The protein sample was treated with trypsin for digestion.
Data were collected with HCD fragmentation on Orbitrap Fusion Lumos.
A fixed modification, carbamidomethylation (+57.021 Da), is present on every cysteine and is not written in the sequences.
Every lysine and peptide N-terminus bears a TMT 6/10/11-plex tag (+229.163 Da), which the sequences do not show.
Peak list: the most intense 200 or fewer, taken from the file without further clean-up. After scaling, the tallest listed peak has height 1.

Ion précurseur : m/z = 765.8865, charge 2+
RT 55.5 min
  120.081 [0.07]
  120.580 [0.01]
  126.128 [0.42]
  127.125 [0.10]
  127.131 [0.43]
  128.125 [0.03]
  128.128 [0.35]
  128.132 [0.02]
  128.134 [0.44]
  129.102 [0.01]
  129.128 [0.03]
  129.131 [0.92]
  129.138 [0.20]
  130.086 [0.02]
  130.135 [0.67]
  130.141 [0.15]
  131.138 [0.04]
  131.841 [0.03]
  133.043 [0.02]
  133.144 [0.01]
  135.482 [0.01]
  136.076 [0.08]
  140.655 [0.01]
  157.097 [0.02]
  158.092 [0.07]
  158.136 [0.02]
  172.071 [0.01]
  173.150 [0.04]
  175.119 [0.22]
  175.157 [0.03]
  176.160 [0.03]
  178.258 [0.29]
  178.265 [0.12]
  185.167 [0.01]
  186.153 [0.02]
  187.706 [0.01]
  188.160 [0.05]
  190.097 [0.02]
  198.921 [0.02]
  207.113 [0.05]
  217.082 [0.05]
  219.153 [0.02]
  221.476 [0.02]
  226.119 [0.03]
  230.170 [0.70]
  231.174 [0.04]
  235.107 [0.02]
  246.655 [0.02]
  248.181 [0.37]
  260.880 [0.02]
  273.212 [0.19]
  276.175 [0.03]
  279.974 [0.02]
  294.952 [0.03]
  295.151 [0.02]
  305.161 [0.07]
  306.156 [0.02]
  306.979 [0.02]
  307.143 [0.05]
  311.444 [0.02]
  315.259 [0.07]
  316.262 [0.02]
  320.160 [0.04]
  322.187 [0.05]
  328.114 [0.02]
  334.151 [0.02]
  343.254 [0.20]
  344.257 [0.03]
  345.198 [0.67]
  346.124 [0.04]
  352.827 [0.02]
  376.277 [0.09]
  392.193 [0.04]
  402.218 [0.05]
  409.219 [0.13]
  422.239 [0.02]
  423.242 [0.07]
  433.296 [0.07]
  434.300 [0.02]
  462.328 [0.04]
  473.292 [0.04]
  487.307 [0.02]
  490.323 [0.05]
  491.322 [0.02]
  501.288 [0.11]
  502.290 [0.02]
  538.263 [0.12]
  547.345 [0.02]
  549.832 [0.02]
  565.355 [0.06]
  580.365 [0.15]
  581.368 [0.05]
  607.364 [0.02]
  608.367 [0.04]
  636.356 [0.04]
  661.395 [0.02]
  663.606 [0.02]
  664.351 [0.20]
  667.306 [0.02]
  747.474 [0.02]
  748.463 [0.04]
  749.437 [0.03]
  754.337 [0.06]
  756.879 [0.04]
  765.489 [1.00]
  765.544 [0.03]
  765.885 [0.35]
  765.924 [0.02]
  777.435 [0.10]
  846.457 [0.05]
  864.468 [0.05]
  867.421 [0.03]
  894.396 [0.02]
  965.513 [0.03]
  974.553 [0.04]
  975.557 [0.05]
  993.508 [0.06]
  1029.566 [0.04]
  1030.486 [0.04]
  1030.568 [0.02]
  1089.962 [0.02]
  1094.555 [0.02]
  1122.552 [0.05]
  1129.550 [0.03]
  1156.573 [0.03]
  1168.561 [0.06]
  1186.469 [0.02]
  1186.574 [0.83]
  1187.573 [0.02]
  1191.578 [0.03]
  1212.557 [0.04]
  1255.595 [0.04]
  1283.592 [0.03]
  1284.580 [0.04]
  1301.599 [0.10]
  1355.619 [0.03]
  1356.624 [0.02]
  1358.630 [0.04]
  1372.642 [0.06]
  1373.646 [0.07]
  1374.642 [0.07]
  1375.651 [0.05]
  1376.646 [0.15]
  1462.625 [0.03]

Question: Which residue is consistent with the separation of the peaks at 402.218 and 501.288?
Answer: A gap of 99.070 fits valine (V), residue mass 99.068.

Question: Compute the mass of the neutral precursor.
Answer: Evaluating 2 × (m/z − 1.00728) gives 1529.758 Da.

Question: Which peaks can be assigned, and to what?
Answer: 129.13 reporter ion | 1186.57 y_10 | 230.17 whole tag | 130.14 reporter ion | 345.20 b_1 | 128.13 reporter ion | 127.13 reporter ion | 126.13 reporter ion | 128.13 reporter ion | 765.89 prec^2 | 175.12 y_1 | 664.35 b_4 | 129.14 reporter ion | 130.14 reporter ion | 409.22 y_3 | 538.26 y_4 | 501.29 b_3 | 777.44 b_5 | 127.13 reporter ion | 136.08 Imm-Y | 305.16 y_2-17 | 120.08 Imm-F | 158.09 y_1-17 | 1168.56 y_10-18 | 993.51 b_7 | 754.34 y_6 | 217.08 int(SE) | 864.47 b_6 | 1122.55 b_8 | 846.46 b_6-18 | 207.11 int(SF-28) | 402.22 b_2 | 322.19 y_2 | 1030.49 y_8 | 131.14 reporter ion | 320.16 int(GVY) | 473.29 a_3 | 231.17 whole tag M+1 | 756.88 prec-18^2 | 392.19 y_3-17 | 346.12 int(SEE) | 636.36 a_4 | 749.44 a_5 | 1191.58 b_9-18 | 129.13 reporter ion | 867.42 y_7 | 965.51 a_7 | 128.13 reporter ion | 1129.55 y_9 | 235.11 int(SF) | 128.13 reporter ion | 502.29 b_3 M+1 | 1094.56 a_8 | 1187.57 y_10 M+1 | 667.31 y_5 | 328.11 int(SEE-18) | 157.10 int(GV) | 129.10 int(GV-28)

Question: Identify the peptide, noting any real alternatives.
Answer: N[+0.9840]GVYISEESFR (confidence 0.99)

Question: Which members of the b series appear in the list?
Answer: b1, b2, b3, b4, b5, b6, b7 and b8.

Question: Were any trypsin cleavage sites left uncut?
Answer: Zero.

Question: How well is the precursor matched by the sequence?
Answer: Using the theoretical m/z of 765.8855, one obtains an error of +1.3 ppm.

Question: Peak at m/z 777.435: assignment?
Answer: The peak at m/z 777.435 is the ion b_5, which here means the first 5 residues (NGVYI), charge 1+.